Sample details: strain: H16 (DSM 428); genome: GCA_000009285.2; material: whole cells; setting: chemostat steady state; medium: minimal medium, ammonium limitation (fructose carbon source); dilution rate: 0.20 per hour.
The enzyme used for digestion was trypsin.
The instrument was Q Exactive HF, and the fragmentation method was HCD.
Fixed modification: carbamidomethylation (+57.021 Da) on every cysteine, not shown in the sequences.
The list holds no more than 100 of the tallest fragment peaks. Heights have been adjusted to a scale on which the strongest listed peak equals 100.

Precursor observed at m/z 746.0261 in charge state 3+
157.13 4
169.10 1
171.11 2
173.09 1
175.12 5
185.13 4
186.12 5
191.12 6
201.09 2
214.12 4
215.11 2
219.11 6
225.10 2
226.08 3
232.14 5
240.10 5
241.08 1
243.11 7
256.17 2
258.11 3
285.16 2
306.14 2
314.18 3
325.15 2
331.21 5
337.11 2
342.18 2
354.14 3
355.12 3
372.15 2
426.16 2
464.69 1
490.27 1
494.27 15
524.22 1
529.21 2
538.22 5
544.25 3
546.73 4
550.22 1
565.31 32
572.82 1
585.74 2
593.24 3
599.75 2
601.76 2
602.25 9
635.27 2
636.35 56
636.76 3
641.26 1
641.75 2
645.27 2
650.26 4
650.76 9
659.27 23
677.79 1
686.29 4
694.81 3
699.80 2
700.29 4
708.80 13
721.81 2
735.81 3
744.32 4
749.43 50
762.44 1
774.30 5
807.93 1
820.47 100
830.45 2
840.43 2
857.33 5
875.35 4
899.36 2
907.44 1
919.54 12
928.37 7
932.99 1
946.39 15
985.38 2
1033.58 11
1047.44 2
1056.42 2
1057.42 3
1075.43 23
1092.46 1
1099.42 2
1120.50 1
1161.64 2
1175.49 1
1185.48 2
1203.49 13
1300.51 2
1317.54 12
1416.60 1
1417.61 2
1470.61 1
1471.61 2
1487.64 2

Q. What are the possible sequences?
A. FASTHN(deam)DTAEQNVALAAYVGR - probable, 90%

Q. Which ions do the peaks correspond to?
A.
175.12: y1
232.14: y2
331.21: y3
494.27: y4
565.31: y5
636.35: y6
749.43: y7
820.47: y8
919.54: y9
1033.58: y10
1161.64: y11
219.11: b2
306.14: b3
544.25: b5
774.30: b7
875.35: b8
946.39: b9
1075.43: b10
538.22: b10^2
1203.49: b11
602.25: b11^2
1317.54: b12
1416.60: b13
708.80: b13^2
1487.64: b14
744.32: b14^2
215.11: y2-NH3
314.18: y3-NH3
857.33: b8-H2O
928.37: b9-H2O
464.69: b9-H2O^2
1057.42: b10-H2O
529.21: b10-H2O^2
1185.48: b11-H2O
593.24: b11-H2O^2
1300.51: b12-NH3
650.26: b12-H2O^2
650.76: b12-NH3^2
699.80: b13-H2O^2
700.29: b13-NH3^2
1470.61: b14-NH3
735.81: b14-NH3^2
191.12: a2
1047.44: a10
1175.49: a11
157.13: int(AL-CO)
171.11: int(VA)
173.09: int(TA)
185.13: int(AL)
186.12: int(NV-CO)
201.09: int(AE)
214.12: int(NV)
240.10: int(EQ-H2O)
243.11: int(QN)
256.17: int(ALA)
258.11: int(EQ)
285.16: int(NVA)
342.18: int(QNV)
354.14: int(THN(deam))
372.15: int(EQN)
1417.61: b13 iso1
1471.61: b14-NH3 iso1

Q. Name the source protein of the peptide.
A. Chaperone protein HtpG (htpG, Q0K8D7), residues 411 to 431.

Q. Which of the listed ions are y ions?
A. y1, y2, y3, y4, y5, y6, y7, y8, y9, y10 and y11.